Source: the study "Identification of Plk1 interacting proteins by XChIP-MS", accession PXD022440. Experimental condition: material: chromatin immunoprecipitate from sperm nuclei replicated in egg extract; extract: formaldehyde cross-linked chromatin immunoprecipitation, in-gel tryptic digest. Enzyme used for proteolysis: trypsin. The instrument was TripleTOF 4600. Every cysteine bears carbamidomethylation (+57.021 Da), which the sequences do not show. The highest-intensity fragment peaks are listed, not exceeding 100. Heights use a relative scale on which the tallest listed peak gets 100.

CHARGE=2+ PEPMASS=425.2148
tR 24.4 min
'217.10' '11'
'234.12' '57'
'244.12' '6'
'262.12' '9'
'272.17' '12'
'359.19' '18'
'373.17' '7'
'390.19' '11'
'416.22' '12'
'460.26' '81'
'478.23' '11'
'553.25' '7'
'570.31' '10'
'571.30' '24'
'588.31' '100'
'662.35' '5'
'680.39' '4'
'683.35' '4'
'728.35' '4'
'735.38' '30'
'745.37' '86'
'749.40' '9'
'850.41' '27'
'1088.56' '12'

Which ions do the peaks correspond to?
y2 +PR = 272.17; y4 +TS = 460.26; y5 +Q = 588.31; y6 +F = 735.38; b2 +NF = 262.12; y5-H2O = 570.31; y6-H2O²⁺ = 359.19; a2 = 234.12

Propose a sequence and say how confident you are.
NFQTSPR
Match probability: 98%

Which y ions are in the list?
y2, y4, y5 and y6.